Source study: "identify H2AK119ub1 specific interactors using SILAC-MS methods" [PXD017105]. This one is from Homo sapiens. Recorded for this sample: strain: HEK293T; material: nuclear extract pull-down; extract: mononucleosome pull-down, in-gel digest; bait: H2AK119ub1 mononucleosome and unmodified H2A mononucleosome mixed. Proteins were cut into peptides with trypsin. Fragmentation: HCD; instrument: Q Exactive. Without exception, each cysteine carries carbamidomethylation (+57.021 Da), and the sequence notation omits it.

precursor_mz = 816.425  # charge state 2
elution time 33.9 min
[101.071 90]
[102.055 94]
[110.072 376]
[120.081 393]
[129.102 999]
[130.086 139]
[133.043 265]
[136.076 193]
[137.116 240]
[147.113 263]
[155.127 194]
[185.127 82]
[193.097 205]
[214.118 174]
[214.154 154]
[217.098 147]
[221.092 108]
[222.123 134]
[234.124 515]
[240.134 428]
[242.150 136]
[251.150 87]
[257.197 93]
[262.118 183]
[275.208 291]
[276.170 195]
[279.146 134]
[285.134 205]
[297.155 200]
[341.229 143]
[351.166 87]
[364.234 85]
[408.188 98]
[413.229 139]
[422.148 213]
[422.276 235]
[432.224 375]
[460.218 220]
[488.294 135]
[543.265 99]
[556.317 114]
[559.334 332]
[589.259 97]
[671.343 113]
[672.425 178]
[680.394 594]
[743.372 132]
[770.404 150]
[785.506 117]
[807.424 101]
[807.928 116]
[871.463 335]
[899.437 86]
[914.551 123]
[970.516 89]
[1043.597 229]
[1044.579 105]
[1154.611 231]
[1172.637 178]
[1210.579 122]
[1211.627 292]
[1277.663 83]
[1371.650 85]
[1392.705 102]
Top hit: [Gln->pyro-Glu]-QKGYEEEIIHFKK 99%
Modifications: cyclisation to pyroglutamate on the N-terminus; Molecular formula: C76H114N18O22; Monoisotopic mass: 1630.8355 Da; Matched intensity: 61%; Bonds covered: 11 of 12; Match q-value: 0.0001; Protein: DNA repair protein RAD50 (RAD50, Q92878); Position in protein: 1078-1090; Organism: Homo sapiens; Measured neutral mass: 1630.835 Da; Order not shown by the fragments: Q1-K2
Interpreted peaks:
[101.071 90] = imm. Q
[102.055 94] = imm. E
[110.072 376] = imm. H
[120.081 393] = imm. F
[129.102 999] = y1-H2O
[130.086 139] = y1-NH3
[133.043 265] = unknown
[136.076 193] = imm. Y
[137.116 240] = unknown
[147.113 263] = y1
[155.127 194] = unknown
[185.127 82] = unknown
[193.097 205] = int. GY-CO
[214.118 174] = unknown
[214.154 154] = unknown
[217.098 147] = unknown
[221.092 108] = int. GY
[222.123 134] = b2-H2O
[234.124 515] = unknown
[240.134 428] = b2
[242.150 136] = unknown
[251.150 87] = int. IH
[257.197 93] = y2-H2O
[262.118 183] = unknown
[275.208 291] = y2
[276.170 195] = int. FK
[279.146 134] = b3-H2O
[285.134 205] = int. HF
[297.155 200] = b3
[341.229 143] = unknown
[351.166 87] = unknown
[364.234 85] = int. IIH
[408.188 98] = unknown
[413.229 139] = int. HFK
[422.148 213] = unknown
[422.276 235] = y3
[432.224 375] = a4
[460.218 220] = b4
[488.294 135] = unknown
[543.265 99] = unknown
[556.317 114] = unknown
[559.334 332] = y4
[589.259 97] = b5
[671.343 113] = unknown
[672.425 178] = y5
[680.394 594] = unknown
[743.372 132] = b12 2+
[770.404 150] = unknown
[785.506 117] = y6
[807.424 101] = precursor-H2O 2+
[807.928 116] = precursor-NH3 2+
[871.463 335] = unknown
[899.437 86] = unknown
[914.551 123] = y7
[970.516 89] = unknown
[1043.597 229] = y8
[1044.579 105] = unknown
[1154.611 231] = y9-H2O
[1172.637 178] = y9
[1210.579 122] = b10
[1211.627 292] = unknown
[1277.663 83] = unknown
[1371.650 85] = unknown
[1392.705 102] = y11